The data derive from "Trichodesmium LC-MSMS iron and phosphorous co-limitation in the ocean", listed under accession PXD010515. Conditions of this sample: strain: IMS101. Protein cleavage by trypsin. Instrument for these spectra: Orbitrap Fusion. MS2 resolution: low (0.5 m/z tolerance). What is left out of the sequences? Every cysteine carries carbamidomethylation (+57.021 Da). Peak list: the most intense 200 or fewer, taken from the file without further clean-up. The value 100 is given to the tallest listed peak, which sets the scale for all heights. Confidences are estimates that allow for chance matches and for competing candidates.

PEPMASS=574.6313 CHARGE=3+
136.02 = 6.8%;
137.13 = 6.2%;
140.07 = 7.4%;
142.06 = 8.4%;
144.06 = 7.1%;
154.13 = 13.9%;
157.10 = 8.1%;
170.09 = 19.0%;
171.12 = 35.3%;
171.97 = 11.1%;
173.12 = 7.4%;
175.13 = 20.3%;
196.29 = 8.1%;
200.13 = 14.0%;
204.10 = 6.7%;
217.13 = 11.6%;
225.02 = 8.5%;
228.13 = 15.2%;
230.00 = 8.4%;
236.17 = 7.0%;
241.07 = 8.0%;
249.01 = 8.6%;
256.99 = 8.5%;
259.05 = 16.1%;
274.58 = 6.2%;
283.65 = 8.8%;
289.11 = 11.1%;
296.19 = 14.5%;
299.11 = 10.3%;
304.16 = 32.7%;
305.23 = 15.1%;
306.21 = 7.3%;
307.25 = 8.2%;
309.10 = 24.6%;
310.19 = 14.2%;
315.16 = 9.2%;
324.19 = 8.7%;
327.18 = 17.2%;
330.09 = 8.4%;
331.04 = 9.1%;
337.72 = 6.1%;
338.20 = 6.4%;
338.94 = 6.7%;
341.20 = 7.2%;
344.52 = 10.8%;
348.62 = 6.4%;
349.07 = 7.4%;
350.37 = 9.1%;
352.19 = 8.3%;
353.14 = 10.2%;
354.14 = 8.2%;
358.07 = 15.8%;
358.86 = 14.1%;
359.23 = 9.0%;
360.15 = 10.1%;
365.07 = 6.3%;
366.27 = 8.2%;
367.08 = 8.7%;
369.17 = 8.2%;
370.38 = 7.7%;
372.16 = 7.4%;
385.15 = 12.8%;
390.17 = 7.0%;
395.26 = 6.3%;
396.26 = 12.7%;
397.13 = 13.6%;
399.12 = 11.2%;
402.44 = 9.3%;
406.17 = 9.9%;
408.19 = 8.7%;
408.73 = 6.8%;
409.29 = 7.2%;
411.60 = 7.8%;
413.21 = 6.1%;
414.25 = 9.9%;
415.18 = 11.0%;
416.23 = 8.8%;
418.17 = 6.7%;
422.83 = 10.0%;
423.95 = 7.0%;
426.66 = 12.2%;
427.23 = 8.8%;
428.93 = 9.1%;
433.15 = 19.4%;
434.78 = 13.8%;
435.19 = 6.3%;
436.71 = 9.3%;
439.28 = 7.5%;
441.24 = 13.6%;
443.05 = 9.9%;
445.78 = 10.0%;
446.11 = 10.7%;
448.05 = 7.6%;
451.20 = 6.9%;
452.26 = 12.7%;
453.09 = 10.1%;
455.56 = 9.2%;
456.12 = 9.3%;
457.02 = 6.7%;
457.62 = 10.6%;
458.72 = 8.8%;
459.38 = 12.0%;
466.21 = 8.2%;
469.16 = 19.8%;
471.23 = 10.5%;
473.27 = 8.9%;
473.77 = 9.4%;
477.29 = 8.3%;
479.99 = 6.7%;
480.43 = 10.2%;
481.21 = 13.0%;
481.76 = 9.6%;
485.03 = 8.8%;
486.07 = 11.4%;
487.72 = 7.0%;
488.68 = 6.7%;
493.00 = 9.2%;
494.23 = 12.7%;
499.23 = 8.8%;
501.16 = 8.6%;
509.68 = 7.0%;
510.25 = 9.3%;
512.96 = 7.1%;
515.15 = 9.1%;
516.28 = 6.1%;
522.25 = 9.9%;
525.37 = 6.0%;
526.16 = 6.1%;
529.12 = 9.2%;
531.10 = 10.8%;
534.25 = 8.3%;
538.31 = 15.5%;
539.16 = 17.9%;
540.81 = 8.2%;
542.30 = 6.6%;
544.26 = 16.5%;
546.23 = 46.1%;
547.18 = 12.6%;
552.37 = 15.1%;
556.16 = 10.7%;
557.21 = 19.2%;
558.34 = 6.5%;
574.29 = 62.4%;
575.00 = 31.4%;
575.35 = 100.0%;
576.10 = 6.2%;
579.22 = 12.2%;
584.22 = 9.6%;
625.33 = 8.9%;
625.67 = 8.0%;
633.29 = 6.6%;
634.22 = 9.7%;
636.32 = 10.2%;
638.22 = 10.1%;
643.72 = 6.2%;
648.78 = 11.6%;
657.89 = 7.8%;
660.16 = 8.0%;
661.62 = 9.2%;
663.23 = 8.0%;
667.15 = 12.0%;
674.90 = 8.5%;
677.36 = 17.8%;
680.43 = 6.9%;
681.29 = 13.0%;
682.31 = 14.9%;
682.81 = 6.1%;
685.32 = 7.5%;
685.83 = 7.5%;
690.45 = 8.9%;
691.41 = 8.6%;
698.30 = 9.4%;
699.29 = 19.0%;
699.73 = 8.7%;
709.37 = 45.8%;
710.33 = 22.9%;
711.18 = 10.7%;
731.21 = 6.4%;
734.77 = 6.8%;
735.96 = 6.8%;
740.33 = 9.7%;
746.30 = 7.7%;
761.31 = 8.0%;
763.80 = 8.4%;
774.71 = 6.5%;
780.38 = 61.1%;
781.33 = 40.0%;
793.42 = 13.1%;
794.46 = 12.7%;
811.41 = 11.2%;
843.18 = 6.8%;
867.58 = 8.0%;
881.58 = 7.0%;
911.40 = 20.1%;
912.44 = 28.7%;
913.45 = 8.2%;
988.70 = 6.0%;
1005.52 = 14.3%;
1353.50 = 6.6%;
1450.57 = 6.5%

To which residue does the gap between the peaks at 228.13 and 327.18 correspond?
The difference is 99.05, which corresponds to valine (V), residue mass 99.07.

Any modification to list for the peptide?
No, none to report.

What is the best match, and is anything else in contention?
  QVVIEELMAYLEER (very high, 99%)

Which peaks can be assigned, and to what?
* 780.38 = y6
* 546.23 = y4
* 709.37 = y5
* 781.33 = y6 iso1
* 304.16 = y2
* 309.10 = b3-H2O
* 710.33 = y5 iso1
* 175.13 = y1
* 911.40 = y7
* 433.15 = y3
* 327.18 = b3
* 228.13 = b2
* 200.13 = a2
* 681.29 = b6-NH3
* 547.18 = y4 iso1
* 811.41 = b7
* 415.18 = y3-H2O
* 406.17 = b7^2
* 698.30 = b6 or y11^2
* 157.10 = y1-H2O
* 512.96 = y8^2
* 136.02 = Imm-Y

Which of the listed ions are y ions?
y1, y2, y3, y4, y5, y6, y7 and y8.

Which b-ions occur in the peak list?
b2, b3 and b7.

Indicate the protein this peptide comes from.
ATPase involved in DNA repair (Tery_0159, Q11A21), residues 235 to 248.